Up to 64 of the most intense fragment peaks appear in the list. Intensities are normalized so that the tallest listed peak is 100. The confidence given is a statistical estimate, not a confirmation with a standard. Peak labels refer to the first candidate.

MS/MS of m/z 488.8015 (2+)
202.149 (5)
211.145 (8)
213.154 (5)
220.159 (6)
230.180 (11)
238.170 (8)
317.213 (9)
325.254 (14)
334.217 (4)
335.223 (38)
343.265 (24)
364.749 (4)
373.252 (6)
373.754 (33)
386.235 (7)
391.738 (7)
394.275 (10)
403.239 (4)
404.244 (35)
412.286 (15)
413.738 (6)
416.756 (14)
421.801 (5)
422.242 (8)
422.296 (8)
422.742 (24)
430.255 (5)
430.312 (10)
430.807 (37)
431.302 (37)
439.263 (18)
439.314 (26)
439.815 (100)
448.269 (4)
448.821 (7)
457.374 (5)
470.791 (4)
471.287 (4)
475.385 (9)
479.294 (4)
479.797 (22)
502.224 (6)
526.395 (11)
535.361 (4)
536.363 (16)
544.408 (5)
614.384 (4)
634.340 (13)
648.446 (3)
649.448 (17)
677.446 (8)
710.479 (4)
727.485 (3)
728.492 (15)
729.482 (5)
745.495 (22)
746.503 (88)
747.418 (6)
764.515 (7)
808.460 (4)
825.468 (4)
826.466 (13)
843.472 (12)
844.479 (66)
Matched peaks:
mz,ion
238.170,y(2)
335.223,y(3)
502.224,y(4)
634.340,y(5)
844.479,y(7)
422.742,y(7) 2+
230.180,b(2)
343.265,b(3)
475.385,b(4)
826.466,b(7)
413.738,b(7) 2+
220.159,y(2)-H2O
317.213,y(3)-H2O
404.244,y(4)-H3PO4
536.363,y(5)-H3PO4
649.448,y(6)-H3PO4
746.503,y(7)-H3PO4
373.754,y(7)-H3PO4 2+
213.154,b(2)-NH3
325.254,b(3)-H2O
457.374,b(4)-H2O
544.408,b(5)-H3PO4
728.492,b(7)-H3PO4
808.460,b(7)-H2O
364.749,b(7)-H3PO4 2+
439.815,precursor-H3PO4 2+
479.797,precursor-H2O 2+
211.145,int PI
Candidates, best first:
1) K[Label:2H(4)]PIK[Label:2H(4)]S[Phospho]PSK[Label:2H(4)] | 0.99
Modifications: a SILAC label on K1, a SILAC label on K4, phosphorylation on S5 and a SILAC label on K8 | Molecular formula: C40H62[2H]12N11O14P | Precursor mass error: -2.4 ppm | Cleavages seen: 7 of 7 | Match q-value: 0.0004 | Precursor neutral mass: 975.588 Da | Order taken from the database: none

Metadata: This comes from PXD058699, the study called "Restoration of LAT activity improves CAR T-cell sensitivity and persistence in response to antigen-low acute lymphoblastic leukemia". Source organism: Homo sapiens. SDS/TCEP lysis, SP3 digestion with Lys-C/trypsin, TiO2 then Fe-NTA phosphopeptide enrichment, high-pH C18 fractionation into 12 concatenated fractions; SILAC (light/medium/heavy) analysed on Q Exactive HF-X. The digest was prepared with trypsin. Measured on Q Exactive HF-X (HCD).